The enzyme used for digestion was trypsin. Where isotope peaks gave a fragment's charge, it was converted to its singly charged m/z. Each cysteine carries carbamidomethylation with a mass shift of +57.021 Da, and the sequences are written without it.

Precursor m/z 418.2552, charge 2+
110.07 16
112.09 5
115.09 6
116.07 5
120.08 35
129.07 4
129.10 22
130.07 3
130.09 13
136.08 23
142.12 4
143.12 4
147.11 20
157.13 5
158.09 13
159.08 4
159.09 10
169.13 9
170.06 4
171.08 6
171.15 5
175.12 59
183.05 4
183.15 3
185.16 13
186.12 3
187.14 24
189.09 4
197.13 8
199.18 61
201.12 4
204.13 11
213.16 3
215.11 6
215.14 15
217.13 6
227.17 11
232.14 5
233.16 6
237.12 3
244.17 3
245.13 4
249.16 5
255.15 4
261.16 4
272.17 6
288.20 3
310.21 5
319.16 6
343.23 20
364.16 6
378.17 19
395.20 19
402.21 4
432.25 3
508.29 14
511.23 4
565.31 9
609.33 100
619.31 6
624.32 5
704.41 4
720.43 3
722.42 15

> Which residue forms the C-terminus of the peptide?
Arginine, written R.

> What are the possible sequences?
IITIYGR [0.99]

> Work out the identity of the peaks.
112.09 imm. R-17, 136.08 imm. Y, 158.09 y1-17, 175.12 y1, 187.14 internal IT-28, 197.13 internal IT-18, 199.18 a2, 215.11 y2-17, 215.14 internal IT, 227.17 b2, 232.14 y2, 310.21 b3-18, 378.17 y3-17, 395.20 y3, 508.29 y4, 609.33 y5, 704.41 y6-18, 722.42 y6

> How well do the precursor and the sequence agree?
Calc. m/z 418.2554, error -0.6 ppm.

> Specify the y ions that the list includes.
y1, y2, y3, y4, y5 and y6.

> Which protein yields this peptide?
Protein 4.1 homolog isoform X1 (LOC118277426, A0A9R0DGM8, Spodoptera frugiperda), residues 2476 to 2482; it is shared, with other genes numbering 2.